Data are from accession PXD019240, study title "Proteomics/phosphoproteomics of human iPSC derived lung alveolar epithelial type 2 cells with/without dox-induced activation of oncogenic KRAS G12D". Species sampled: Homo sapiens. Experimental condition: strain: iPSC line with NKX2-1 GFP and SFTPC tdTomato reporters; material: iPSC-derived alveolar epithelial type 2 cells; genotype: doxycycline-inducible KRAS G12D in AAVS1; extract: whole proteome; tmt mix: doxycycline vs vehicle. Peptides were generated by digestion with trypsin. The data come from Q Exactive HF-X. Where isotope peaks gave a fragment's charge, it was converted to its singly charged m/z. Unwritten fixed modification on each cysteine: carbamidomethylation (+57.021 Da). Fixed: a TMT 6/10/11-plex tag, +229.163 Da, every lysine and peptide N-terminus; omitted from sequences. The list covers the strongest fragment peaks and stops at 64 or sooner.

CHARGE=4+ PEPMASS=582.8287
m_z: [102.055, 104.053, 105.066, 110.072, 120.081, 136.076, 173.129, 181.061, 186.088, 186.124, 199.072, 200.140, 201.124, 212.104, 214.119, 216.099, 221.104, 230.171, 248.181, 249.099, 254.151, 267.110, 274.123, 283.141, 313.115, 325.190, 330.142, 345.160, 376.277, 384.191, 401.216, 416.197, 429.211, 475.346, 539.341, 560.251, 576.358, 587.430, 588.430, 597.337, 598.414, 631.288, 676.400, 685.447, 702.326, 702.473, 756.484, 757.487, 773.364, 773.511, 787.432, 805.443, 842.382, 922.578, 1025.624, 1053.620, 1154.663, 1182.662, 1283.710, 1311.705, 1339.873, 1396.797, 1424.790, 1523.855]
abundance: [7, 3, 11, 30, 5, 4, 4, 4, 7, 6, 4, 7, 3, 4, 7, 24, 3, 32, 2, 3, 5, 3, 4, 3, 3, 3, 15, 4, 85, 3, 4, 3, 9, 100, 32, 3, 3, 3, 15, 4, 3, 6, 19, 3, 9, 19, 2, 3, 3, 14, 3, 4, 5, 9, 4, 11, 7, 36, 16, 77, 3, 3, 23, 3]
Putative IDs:
#1 KFSTMEELVEHYK 99%
Chemical formula: C98[13C]12H173N20[15N]3O29S
Mass error: +2.3 ppm
Matched intensity: 56%
From protein: SH2/SH3 adapter protein NCK1 (NCK1, P16333)
Species: Homo sapiens
Observed mass: 2327.286 Da
Order taken from the database: F2-T4
Assignments:
- y1, 376.28
- b7, 1311.71
- b6, 1182.66
- y2, 539.34
- whole tag, 230.17
- immonium H, 110.07
- b8, 1424.79
- y3, 676.40
- a7, 1283.71
- b5, 1053.62
- b4, 922.58
- immonium E, 102.06
- a6, 1154.66
- immonium F, 120.08
- immonium Y, 136.08
- a5, 1025.62
- y4, 805.44
- a8, 1396.80
- immonium M, 104.05
- internal-EH, 267.11
- internal-EH-H2O, 249.10
- b9, 1523.86
- y4-H2O, 787.43
- b1, 587.43